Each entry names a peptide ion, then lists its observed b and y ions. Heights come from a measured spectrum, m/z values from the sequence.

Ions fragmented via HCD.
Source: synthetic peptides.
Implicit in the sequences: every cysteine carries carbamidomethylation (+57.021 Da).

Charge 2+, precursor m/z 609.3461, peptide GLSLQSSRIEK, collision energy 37
147.113;160 (y1)
171.113;380 (b2)
258.145;639 (b3)
276.155;60 (y2)
371.229;30 (b4)
389.239;40 (y3)
415.230;90 (b8++)
424.235;90 (y7++)
471.772;10 (b9++)
480.777;110 (y8++)
524.293;170 (y9++)
545.341;40 (y4)
580.835;20 (y10++)
632.373;190 (y5)
673.352;30 (b7)
719.405;939 (y6)
829.453;250 (b8)
847.463;999 (y7)
942.537;40 (b9)
960.547;280 (y8)
1047.579;450 (y9)
1071.579;80 (b10)

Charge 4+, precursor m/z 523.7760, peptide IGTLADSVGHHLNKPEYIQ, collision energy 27
147.076;999 (y1)
171.113;240 (b2)
260.160;90 (y2)
272.160;240 (b3)
385.245;50 (b4)
446.232;10 (y7++)
456.282;40 (b5)
507.932;20 (y13+++)
544.778;20 (b11++)
546.274;30 (y14+++)
569.953;30 (y15+++)
571.309;100 (b6)
607.648;110 (y16+++)
611.648;80 (b17+++)
639.833;30 (y10++)
641.330;80 (y17+++)
649.343;190 (b18+++)
658.341;80 (b7)
660.338;300 (y18+++)
668.344;180 (y11++)
717.878;50 (y12++)
761.394;150 (y13++)
818.908;240 (y14++)
835.436;20 (b16++)
854.426;340 (y15++)
891.457;30 (y7)
910.968;90 (y16++)
916.968;250 (b17++)
1141.600;20 (y9)

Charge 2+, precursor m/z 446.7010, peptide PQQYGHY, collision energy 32
182.081;320 (y1)
226.119;949 (b2)
319.140;999 (y2)
354.177;320 (b3)
356.164;190 (b6++)
376.162;659 (y3)
517.241;70 (b4)
539.225;539 (y4)
574.262;150 (b5)
667.283;240 (y5)
711.321;110 (b6)
795.342;250 (y6)

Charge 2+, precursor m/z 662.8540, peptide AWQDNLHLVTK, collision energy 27
147.113;160 (y1)
248.160;579 (y2)
258.124;949 (b2)
347.229;330 (y3)
386.182;150 (b3)
460.313;260 (y4)
501.209;60 (b4)
534.296;619 (y9++)
539.277;10 (b9++)
589.801;20 (b10++)
597.372;320 (y5)
615.252;30 (b5)
627.336;440 (y10++)
710.456;150 (y6)
728.336;100 (b6)
824.499;260 (y7)
865.395;180 (b7)
939.526;809 (y8)
978.479;230 (b8)
1067.584;999 (y9)
1077.548;320 (b9)
1178.595;90 (b10)

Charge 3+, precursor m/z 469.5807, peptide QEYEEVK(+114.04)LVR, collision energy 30
175.119;320 (y1)
258.108;80 (b2)
274.187;410 (y2)
315.208;270 (y4++)
364.742;180 (y5++)
387.271;999 (y3)
429.264;30 (y6++)
493.785;20 (y7++)
550.214;70 (b4)
575.317;60 (y8++)
629.409;579 (y4)
679.257;90 (b5)
728.478;140 (y5)
778.325;60 (b6)
857.520;120 (y6)
986.563;40 (y7)

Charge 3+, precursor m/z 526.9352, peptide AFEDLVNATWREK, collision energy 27
219.113;170 (b2)
348.155;10 (b3)
432.257;10 (y3)
452.735;50 (y7++)
502.270;80 (y8++)
558.812;110 (y9++)
616.325;310 (y10++)
618.336;30 (y4)
680.846;999 (y11++)
719.383;50 (y5)
754.381;140 (y12++)
790.421;40 (y6)
904.464;90 (y7)
1003.532;20 (y8)

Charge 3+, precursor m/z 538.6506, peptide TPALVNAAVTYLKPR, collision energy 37
175.119;60 (y1)
199.108;210 (b2)
257.179;20 (y4++)
270.145;270 (b3)
272.172;300 (y2)
338.711;90 (y5++)
383.229;130 (b4)
389.235;140 (y6++)
400.267;280 (y3)
438.769;60 (y7++)
474.287;50 (y8++)
482.297;80 (b5)
509.806;50 (y9++)
513.351;460 (y4)
566.827;110 (y10++)
596.340;120 (b6)
616.362;100 (y11++)
667.377;160 (b7)
672.904;60 (y12++)
676.414;500 (y5)
708.422;40 (y13++)
720.417;60 (b14++)
738.414;90 (b8)
777.462;999 (y6)
837.483;30 (b9)
876.530;440 (y7)
947.567;300 (y8)
1018.604;140 (y9)
1132.647;210 (y10)
1231.716;40 (y11)

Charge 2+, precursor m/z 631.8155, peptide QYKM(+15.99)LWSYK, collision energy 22
147.113;749 (y1)
292.129;470 (b2)
310.176;559 (y2)
397.208;999 (y3)
420.224;140 (b3)
486.255;609 (y7++)
558.763;350 (b8++)
567.786;470 (y8++)
583.287;569 (y4)
680.344;120 (b5)
696.372;400 (y5)
843.407;689 (y6)
866.423;140 (b6)
953.455;150 (b7)
971.502;779 (y7)
1116.518;220 (b8)
1134.565;120 (y8)